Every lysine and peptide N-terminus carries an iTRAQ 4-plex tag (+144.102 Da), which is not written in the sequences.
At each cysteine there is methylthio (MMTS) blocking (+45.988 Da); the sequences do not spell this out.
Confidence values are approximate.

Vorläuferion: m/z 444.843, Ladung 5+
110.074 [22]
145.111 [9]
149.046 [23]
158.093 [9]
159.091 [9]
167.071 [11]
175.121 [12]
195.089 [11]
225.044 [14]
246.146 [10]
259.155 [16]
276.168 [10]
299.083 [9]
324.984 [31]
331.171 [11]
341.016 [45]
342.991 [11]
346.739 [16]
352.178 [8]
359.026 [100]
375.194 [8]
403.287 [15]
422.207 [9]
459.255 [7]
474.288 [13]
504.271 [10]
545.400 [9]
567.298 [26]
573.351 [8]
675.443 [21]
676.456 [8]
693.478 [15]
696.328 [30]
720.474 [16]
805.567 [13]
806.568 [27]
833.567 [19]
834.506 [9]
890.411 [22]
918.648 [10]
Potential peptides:
1) RKFIIADTPGHEQYTR	90%
Molecular formula: C94[13C]6H158N28[15N]2O27 | Theoretical neutral mass: 2219.2055 Da | Share of listed intensity explained: 29% | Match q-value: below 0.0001 | Residues the ladder does not order: R1-F3, I5-P9, G10-H11, Q13-Y14
Fragment ions:
110.074 [22] <H immonium>
145.111 [9] <tag ion>
149.046 [23] <?>
158.093 [9] <y_1-NH3>
159.091 [9] <?>
167.071 [11] <?>
175.121 [12] <y_1>
195.089 [11] <?>
225.044 [14] <?>
246.146 [10] <?>
259.155 [16] <?>
276.168 [10] <y_2>
299.083 [9] <?>
324.984 [31] <?>
331.171 [11] <?>
341.016 [45] <?>
342.991 [11] <?>
346.739 [16] <?>
352.178 [8] <?>
359.026 [100] <?>
375.194 [8] <?>
403.287 [15] <?>
422.207 [9] <y_3-NH3>
459.255 [7] <?>
474.288 [13] <?>
504.271 [10] <?>
545.400 [9] <?>
567.298 [26] <y_4>
573.351 [8] <?>
675.443 [21] <?>
676.456 [8] <?>
693.478 [15] <?>
696.328 [30] <y_5>
720.474 [16] <b_3>
805.567 [13] <a_4>
806.568 [27] <?>
833.567 [19] <b_4>
834.506 [9] <?>
890.411 [22] <y_7>
918.648 [10] <?>

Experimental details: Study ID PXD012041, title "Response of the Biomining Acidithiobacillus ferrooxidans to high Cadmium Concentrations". Origin (species): Acidithiobacillus ferrooxidans ATCC 53993. The sample: strain: ATCC 53993; material: cells; itraq mix: control (114), adapted to 100 mM CdSO4 (115), 60 min shock in 75 mM CdSO4 (116). Peptides were generated by digestion with trypsin. The measurements were made on TripleTOF 5600.